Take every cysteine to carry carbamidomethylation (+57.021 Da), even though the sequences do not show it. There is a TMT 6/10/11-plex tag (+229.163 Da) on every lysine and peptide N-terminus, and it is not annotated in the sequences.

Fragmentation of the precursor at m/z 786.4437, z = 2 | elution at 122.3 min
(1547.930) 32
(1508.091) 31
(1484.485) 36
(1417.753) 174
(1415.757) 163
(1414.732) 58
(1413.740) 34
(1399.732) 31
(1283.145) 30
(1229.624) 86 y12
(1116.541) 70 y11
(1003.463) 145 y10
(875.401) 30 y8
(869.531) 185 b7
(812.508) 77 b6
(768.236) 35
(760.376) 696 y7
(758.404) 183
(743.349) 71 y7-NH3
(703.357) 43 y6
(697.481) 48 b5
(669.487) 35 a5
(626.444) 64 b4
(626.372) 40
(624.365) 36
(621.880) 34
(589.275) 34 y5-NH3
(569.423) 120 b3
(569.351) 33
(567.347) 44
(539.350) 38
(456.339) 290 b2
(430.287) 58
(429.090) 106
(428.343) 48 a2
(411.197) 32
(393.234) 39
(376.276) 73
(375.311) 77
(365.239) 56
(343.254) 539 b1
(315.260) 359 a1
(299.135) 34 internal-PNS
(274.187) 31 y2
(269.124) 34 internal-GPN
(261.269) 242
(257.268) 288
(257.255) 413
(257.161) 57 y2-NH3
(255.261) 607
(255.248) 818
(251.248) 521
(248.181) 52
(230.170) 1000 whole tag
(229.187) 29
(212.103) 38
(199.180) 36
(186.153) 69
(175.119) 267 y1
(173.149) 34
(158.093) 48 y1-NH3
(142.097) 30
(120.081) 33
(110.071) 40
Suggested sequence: LLIGADGPNSMVR
Match probability: 0.99
Modifications: only the fixed ones
Calculated monoisotopic mass: 1570.8704 Da
Mass error: +1.6 ppm
Share of listed intensity explained: 48%
Bond coverage: 9 of 12
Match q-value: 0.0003
Species: Cyprinodon variegatus
Residues the ladder does not order: P8-M11

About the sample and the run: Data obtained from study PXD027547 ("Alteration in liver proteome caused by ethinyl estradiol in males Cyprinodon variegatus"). The analysed material came from Cyprinodon variegatus. Sample conditions: run type: fraction series; material: liver; sex: male; TMT mix: 5 ethinyl estradiol 100 ng/L pools and 5 solvent control (DMSO) pools; time: 7 days exposure. Digest: trypsin. Note that the instrument was LTQ Orbitrap Elite.